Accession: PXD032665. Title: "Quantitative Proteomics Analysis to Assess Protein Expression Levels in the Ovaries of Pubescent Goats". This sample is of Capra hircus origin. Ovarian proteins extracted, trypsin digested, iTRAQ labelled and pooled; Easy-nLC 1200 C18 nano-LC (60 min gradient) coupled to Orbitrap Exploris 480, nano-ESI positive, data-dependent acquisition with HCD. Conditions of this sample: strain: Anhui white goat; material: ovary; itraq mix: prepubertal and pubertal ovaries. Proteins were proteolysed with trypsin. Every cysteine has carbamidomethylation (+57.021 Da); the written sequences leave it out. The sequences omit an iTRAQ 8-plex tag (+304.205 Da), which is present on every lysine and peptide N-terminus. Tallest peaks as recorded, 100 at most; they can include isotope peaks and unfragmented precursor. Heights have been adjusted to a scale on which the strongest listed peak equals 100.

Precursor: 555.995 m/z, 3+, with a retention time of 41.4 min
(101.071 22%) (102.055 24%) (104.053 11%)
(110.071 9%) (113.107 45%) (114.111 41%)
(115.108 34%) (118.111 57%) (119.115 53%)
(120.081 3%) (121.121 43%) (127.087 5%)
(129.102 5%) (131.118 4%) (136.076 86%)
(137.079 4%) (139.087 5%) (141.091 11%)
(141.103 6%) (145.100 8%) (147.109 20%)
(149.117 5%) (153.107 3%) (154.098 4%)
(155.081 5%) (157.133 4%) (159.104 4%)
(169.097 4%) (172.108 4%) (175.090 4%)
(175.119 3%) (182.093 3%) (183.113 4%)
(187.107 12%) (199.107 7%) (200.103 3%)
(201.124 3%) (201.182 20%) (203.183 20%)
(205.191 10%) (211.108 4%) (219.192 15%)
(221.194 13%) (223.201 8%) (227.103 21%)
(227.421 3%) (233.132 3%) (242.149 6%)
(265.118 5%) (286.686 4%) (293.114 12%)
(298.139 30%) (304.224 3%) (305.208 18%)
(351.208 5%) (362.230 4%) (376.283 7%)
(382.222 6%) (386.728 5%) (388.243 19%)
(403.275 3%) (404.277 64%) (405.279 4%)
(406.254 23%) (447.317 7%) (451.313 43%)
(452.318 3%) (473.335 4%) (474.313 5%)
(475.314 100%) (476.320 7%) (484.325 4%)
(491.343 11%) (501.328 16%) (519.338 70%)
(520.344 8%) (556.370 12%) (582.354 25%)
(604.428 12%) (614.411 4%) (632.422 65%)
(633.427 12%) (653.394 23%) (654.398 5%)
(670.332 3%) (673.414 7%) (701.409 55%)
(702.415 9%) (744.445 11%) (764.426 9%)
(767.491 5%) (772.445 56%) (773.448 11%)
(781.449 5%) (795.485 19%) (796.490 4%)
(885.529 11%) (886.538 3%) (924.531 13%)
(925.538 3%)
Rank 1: VAPEALQAMK, confident
Calculated mass: 1664.9745 Da | Organism: Capra hircus | Measured neutral mass: 1664.963 Da | Order not fixed by the main ion series: P3-E4
Identified fragments: 101.071 -> imm Q, 102.055 -> imm E, 104.053 -> imm M, 113.107 -> reporter, 114.111 -> reporter, 115.108 -> reporter, 118.111 -> reporter, 119.115 -> reporter, 121.121 -> reporter, 298.139 -> int APE, 305.208 -> intact tag, 376.283 -> a(1), 404.277 -> b(1), 405.279 -> b(1) isotope, 447.317 -> a(2), 451.313 -> y(1), 452.318 -> y(1) isotope, 475.314 -> b(2), 476.320 -> b(2) isotope, 582.354 -> y(2), 653.394 -> y(3), 654.398 -> y(3) isotope, 673.414 -> a(4), 701.409 -> b(4), 702.415 -> b(4) isotope, 744.445 -> a(5), 764.426 -> y(4)-NH3, 772.445 -> b(5), 773.448 -> b(5) isotope, 781.449 -> y(4), 885.529 -> b(6), 886.538 -> b(6) isotope